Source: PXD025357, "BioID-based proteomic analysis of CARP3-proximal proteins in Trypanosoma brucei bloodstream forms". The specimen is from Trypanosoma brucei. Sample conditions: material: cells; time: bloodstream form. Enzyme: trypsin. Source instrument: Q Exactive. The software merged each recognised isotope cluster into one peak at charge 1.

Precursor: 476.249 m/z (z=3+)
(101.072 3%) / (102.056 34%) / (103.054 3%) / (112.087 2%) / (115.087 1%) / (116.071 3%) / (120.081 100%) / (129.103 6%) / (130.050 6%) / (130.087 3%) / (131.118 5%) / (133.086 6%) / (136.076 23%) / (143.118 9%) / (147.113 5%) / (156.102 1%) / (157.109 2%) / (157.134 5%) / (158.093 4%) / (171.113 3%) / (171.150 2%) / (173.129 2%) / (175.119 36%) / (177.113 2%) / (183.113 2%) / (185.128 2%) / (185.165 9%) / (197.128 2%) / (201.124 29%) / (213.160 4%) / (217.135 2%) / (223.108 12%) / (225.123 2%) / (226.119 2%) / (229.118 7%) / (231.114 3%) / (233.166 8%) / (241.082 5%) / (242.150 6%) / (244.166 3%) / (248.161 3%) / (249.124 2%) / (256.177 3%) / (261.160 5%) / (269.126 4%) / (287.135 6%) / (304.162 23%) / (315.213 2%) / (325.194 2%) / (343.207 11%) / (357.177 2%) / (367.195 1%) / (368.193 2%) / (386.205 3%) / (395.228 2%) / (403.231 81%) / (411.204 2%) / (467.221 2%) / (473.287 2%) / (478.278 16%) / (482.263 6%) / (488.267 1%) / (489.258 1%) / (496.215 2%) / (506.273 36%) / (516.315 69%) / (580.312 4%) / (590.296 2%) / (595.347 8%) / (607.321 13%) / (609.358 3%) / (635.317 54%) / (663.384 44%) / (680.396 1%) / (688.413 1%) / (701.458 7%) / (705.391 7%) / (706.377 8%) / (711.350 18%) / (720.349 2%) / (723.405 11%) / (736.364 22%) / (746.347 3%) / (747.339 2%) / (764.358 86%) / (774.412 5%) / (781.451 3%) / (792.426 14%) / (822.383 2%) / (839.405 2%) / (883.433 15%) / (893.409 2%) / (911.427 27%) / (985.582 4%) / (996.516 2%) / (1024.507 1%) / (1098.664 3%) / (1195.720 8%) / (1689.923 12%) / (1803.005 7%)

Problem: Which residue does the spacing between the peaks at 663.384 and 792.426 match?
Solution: With a residue mass of 129.043, glutamate (E) matches the gap of 129.042.

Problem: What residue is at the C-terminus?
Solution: Arginine, written R.

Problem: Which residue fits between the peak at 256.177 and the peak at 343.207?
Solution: With a residue mass of 87.032, serine (S) matches the gap of 87.030.

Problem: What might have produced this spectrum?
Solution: RVSYEEFLVER
Estimated confidence: almost certain
Alternative assignments: -

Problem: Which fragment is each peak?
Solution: 175.119 -> y1 +R, 304.162 -> y2 +E, 403.231 -> y3 +V, 516.315 -> y4 +L, 663.384 -> y5 +F, 792.426 -> y6 +E, 256.177 -> b2 +RV, 343.207 -> b3 +S, 506.273 -> b4 +Y, 635.317 -> b5 +E, 764.358 -> b6 +E, 911.427 -> b7 +F, 1024.507 -> b8 +L, 157.109 -> y1-H2O, 158.093 -> y1-NH3, 287.135 -> y2-NH3, 386.205 -> y3-NH3, 774.412 -> y6-H2O, 488.267 -> b4-H2O, 746.347 -> b6-H2O, 747.339 -> b6-NH3, 893.409 -> b7-H2O, 315.213 -> a3, 478.278 -> a4, 607.321 -> a5, 736.364 -> a6, 883.433 -> a7, 996.516 -> a8, 185.165 -> internal LV-CO, 201.124 -> internal VE-CO, 213.160 -> internal LV, 229.118 -> internal VE, 233.166 -> internal FL-CO, 261.160 -> internal FL, 102.056 -> imm(E), 112.087 -> imm(R-NH3), 120.081 -> imm(F), 136.076 -> imm(Y)

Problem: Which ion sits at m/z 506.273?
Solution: The peak at m/z 506.273 is the ion b4, which here means the first 4 residues (RVSY), charge 1+.